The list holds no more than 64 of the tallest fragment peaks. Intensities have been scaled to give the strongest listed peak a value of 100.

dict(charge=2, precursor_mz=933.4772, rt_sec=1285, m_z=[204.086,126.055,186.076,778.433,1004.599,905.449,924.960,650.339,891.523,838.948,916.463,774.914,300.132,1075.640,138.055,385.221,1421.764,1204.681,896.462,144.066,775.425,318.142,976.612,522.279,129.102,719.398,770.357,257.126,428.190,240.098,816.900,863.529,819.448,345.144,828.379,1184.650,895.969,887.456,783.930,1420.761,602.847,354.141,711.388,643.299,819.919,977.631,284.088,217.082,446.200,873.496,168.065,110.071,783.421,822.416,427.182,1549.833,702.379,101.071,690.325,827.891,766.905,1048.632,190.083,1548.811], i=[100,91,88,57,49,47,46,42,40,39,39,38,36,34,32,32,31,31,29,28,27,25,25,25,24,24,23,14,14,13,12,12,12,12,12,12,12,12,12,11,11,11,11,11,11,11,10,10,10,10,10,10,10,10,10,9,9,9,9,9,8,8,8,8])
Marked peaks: 190.08 = y2 +NG | 318.14 = y3 +Q | 446.20 = y4 +Q | 385.22 = b3 +IDR | 522.28 = b4 +H | 650.34 = b5 +Q | 778.43 = b6 +K | 891.52 = b7 +L | 1004.60 = b8 +L | 1075.64 = b9 +A | 1204.68 = b10 +E | 602.85 = b10 2+ | 1420.76 = b12 +SE | 1548.81 = b13 +Q | 774.91 = b13 2+ | 838.95 = b14 2+ +Q | 895.97 = b15 2+ +N | 300.13 = y3-H2O | 428.19 = y4-H2O | 702.38 = b12-NH3 2+ | 887.46 = b15-NH3 2+ | 863.53 = a7 | 976.61 = a8 | 924.96 = precursor-NH3 2+ | 345.14 = internal SEQ | 101.07 = imm Q | 110.07 = imm H
Peptide candidates:
1. IDRHQKLLAESEQQNG	99%
Monoisotopic mass: 1864.9391 Da; Precursor error: +0.4 ppm; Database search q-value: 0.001; Source protein: ATP synthase F1 subunit epsilon (LOC103517300, A0A1S3DF84); Location: 95-110; Organism: Diaphorina citri; Precursor neutral mass: 1864.940 Da; Stretches of unproven order: I1-R3, S11-E12

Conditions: The sample was taken from Diaphorina citri. Measurement was carried out with no protease digestion. Spectrometer: Orbitrap Fusion Lumos.